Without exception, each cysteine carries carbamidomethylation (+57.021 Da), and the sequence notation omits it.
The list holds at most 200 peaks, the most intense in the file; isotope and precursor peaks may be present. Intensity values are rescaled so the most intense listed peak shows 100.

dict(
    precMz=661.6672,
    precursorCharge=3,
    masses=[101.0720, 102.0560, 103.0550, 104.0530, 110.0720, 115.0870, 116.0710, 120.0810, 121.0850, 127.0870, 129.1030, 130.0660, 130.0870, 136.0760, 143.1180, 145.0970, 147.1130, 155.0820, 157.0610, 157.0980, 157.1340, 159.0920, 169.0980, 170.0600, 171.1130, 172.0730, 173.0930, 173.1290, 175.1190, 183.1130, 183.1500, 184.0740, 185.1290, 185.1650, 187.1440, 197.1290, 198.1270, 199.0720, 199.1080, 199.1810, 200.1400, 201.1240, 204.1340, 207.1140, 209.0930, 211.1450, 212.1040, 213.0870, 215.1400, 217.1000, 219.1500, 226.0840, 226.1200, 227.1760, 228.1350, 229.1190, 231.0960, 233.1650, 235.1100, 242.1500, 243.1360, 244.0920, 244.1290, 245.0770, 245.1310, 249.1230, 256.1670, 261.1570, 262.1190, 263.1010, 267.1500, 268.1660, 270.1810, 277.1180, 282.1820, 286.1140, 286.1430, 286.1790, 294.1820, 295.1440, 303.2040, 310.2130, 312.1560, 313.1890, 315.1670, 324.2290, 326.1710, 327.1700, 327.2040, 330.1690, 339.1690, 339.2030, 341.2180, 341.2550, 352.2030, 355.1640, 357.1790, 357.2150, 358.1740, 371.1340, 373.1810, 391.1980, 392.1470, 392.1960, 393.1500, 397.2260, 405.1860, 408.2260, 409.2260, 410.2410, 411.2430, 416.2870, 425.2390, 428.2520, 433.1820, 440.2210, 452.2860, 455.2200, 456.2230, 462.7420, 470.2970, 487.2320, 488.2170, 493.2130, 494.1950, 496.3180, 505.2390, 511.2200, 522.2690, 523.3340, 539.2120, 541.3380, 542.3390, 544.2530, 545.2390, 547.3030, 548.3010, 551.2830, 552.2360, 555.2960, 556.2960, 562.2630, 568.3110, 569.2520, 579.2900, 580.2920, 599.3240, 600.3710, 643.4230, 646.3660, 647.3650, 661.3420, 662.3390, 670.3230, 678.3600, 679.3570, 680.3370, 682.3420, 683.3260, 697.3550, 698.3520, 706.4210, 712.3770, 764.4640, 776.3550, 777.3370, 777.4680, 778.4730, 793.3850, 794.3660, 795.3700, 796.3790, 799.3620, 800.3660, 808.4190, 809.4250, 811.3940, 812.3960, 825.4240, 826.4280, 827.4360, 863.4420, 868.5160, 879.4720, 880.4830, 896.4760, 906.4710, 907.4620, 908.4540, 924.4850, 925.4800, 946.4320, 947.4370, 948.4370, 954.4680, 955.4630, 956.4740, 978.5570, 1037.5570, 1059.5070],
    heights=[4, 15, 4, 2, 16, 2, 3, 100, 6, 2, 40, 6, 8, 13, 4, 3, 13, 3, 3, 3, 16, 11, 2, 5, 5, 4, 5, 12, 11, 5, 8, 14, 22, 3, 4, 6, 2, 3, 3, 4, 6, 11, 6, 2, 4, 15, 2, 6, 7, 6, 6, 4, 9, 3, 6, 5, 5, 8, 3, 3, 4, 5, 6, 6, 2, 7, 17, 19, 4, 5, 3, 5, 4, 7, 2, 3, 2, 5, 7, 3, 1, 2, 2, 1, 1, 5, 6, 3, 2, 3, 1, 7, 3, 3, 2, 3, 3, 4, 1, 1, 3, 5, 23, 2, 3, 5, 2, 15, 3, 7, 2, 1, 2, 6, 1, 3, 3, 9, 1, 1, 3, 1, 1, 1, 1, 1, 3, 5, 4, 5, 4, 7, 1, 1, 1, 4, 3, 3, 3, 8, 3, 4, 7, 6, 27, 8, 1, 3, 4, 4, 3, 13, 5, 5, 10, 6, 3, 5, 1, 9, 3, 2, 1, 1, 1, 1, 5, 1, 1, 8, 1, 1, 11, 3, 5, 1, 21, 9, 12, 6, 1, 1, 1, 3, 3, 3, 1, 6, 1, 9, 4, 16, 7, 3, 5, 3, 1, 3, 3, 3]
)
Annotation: -
Possible peptides: no reliable match

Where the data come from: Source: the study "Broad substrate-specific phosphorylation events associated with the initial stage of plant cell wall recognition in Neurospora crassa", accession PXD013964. The sample is from Neurospora crassa. Sample details: strain: FGSC 2489; genotype: wild type; medium: Vogel's salts, pre-grown on 2% sucrose; treatment: cellobiose; dose: 0.5%; time: 2 minute. Peptides were generated by digestion with trypsin. Recorded on Q Exactive.